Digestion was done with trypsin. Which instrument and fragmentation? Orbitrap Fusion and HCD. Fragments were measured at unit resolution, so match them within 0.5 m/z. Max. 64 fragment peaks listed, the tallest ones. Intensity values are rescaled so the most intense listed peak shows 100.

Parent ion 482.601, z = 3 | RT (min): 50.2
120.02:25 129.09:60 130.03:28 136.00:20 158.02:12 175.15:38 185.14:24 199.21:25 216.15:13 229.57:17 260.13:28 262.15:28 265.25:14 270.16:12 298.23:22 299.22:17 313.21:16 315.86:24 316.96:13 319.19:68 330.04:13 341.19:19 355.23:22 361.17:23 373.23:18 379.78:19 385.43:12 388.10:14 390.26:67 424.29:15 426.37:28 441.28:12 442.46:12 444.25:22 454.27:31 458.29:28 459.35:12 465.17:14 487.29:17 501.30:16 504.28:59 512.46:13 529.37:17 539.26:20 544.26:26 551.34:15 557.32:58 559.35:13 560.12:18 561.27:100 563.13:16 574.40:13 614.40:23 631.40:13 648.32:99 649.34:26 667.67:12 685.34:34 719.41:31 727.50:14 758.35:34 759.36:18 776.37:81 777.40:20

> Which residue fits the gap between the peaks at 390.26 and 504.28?
They sit 114.02 apart, and that matches asparagine (N) (residue mass 114.04).

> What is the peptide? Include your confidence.
MKIALIGASGNAGSR, 0.99

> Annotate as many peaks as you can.
175.15 (y1+), 262.15 (y2+), 319.19 (y3+), 390.26 (y4+), 504.28 (y5+), 561.27 (y6+), 648.32 (y7+), 719.41 (y8+), 776.37 (y9+), 260.13 (b2+), 373.23 (b3+), 444.25 (b4+), 557.32 (b5+), 727.50 (b7+), 487.29 (y5-NH3+), 544.26 (y6-NH3+), 355.23 (b3-H2O+ or b7-H2O++), 649.34 (y7+ isotope), 777.40 (y9+ isotope)